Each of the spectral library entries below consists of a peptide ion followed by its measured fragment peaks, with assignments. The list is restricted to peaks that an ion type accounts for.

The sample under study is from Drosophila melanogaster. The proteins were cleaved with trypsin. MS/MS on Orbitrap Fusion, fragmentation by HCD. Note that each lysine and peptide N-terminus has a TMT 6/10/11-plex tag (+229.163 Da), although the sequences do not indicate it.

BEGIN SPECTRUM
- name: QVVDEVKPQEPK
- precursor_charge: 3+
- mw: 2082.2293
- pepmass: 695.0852
# M/Z|Abundance|assignment
230.170|1.00|cleaved tag
330.233|0.09|a1
358.228|0.23|b1
376.275|0.24|y1
429.302|0.07|a2
457.297|0.17|b2
473.328|0.47|y2
556.365|0.07|b3
586.376|0.05|internal EVK
602.371|0.06|y3
628.884|0.12|b7^2
629.386|0.15|b7^2+i
671.392|0.20|b4
706.928|0.05|y8^2
707.430|0.06|y8^2+i
800.435|0.12|b5
805.963|0.05|b10^2
806.463|0.06|b10^2+i
827.482|0.36|y5
899.501|0.07|b6
END SPECTRUM
Probability correct: 99%

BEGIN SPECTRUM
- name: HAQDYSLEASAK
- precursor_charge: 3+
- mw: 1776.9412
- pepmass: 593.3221
# M/Z|Abundance|assignment
136.076|0.29|imm(Y)
173.128|0.13|internal SL-CO
201.123|0.08|internal SL
215.139|0.06|internal LE-CO
230.170|0.64|cleaved tag
233.092|0.06|internal YS-H2O
243.134|0.09|internal LE
251.102|0.09|internal YS
283.666|0.25|b3^2
332.666|0.13|b4-NH3^2
339.234|0.08|a1
341.179|1.00|b4^2
367.229|0.40|b1
376.275|0.85|y1
422.711|0.22|b5^2
438.266|0.35|b2
447.312|0.59|y2
457.221|0.92|b6-H2O^2
466.227|0.32|b6^2
513.763|0.06|b7-H2O^2
534.344|0.94|y3
566.324|0.31|b3
587.372|0.06|y4-H2O
605.382|0.82|y4
681.351|0.95|b4
716.414|0.15|y5-H2O
734.424|0.42|y5
816.420|0.09|a5
844.415|0.26|b5
847.508|0.08|y6
903.453|0.11|a6
913.436|0.51|b6-H2O
931.447|0.39|b6
934.540|0.06|y7
1044.531|0.07|b7
END SPECTRUM
Probability correct: 99%